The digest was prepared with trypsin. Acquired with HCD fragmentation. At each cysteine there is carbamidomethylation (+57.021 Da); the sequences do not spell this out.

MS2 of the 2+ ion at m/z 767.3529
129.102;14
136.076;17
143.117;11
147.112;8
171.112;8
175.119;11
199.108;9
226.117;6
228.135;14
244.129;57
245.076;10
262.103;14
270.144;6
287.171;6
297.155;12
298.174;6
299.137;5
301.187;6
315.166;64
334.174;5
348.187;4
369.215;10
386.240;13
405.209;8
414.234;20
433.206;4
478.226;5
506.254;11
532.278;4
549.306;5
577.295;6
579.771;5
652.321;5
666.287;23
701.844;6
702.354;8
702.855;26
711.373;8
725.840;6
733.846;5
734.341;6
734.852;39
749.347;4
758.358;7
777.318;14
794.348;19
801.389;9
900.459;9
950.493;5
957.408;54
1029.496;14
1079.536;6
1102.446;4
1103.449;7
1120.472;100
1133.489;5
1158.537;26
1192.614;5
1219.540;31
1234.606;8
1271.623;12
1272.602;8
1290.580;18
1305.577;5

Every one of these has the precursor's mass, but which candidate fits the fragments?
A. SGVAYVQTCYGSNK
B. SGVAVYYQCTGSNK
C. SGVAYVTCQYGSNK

Best fit: B
Totals of matched b and y ions: 10 for A, 14 for B and 10 for C.

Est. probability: 99%
Annotation:
| m/z | ion |
|---|---|
| 129.102 | y1-18 |
| 136.076 | Y immonium |
| 143.117 | internal-VA-28 |
| 147.112 | y1 |
| 171.112 | internal-VA |
| 226.117 | b3-18 |
| 228.135 | internal-GVA |
| 244.129 | b3 |
| 287.171 | a4 |
| 297.155 | b4-18 |
| 315.166 | b4 |
| 334.174 | internal-AVY |
| 348.187 | y3 |
| 386.240 | a5 |
| 405.209 | y4 |
| 414.234 | b5 |
| 506.254 | y5 |
| 549.306 | a6 |
| 577.295 | b6 |
| 666.287 | y6 |
| 777.318 | y7-17 |
| 794.348 | y7 |
| 957.408 | y8 |
| 1103.449 | y9-17 |
| 1120.472 | y9 |
| 1219.540 | y10 |
| 1290.580 | y11 |